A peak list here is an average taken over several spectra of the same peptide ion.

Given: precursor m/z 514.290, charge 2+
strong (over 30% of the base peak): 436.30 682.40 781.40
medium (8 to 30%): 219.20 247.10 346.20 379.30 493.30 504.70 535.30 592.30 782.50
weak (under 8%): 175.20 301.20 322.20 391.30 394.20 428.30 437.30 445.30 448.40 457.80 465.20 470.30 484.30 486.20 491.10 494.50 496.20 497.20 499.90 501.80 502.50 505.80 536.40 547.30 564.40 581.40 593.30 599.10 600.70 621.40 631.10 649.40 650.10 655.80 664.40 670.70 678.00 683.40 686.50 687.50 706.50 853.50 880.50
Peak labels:
322.20 y2 +FR
379.30 y3 +G
436.30 y4 +G
535.30 y5 +V
682.40 y6 +F
781.40 y7 +V
391.30 y7^2+
247.10 b2 +FV
346.20 b3 +V
493.30 b4 +F
592.30 b5 +V
649.40 b6 +G
219.20 a2
465.20 a4
564.40 a5
437.30 y4 M+1
536.40 y5 M+1
593.30 b5 M+1
683.40 y6 M+1
782.50 y7 M+1
Candidate sequences: {"FVVFVGGFR": "very high, 99%"}
Formula: C52H74N12O10
Monoisotopic mass: 1026.5651 Da
Share of listed intensity explained: 82%
Residues whose order the peaks leave open: F1-V2, F8-R9

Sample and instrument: Biological source: Schizosaccharomyces pombe. The fragmentation method was CID. Expect fragment mass errors of up to 0.5 m/z.